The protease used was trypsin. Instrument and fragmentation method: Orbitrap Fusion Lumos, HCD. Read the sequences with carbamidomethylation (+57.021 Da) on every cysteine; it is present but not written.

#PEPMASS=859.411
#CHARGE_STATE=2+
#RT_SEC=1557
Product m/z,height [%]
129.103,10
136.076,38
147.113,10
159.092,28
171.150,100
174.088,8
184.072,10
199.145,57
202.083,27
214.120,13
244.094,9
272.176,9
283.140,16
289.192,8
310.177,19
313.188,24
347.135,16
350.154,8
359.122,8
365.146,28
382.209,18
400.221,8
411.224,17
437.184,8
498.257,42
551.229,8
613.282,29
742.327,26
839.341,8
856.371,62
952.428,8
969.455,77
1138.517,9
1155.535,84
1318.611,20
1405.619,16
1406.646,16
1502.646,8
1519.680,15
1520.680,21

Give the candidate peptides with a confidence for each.
VVNSYWLNEDSTYK (0.99)

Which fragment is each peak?
171.150,a2
1155.535,y9
969.455,y8
856.371,y7
199.145,b2
498.257,y4
136.076,imm Y
613.282,y5
365.146,int. NSY
159.092,imm W
202.083,int. NS
742.327,y6
313.188,b3
1520.680,y12 13C
310.177,y2
382.209,b4-H2O
411.224,y3
347.135,int. NSY-H2O
1405.619,y11
1519.680,y12
214.120,int. VN
147.113,y1
129.103,y1-H2O
184.072,int. NS-H2O
244.094,int. NE
1138.517,y9-NH3
359.122,int. NED
437.184,int. SYW
952.428,y8-NH3
551.229,int. NSYW
839.341,y7-NH3
174.088,int. NS-CO
400.221,b4
1502.646,y12-NH3
350.154,int. YW

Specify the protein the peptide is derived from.
Large ribosomal subunit protein eL15z (RPL15A, O23515), residues 115 to 128; the same sequence is also encoded elsewhere (other genes: 3).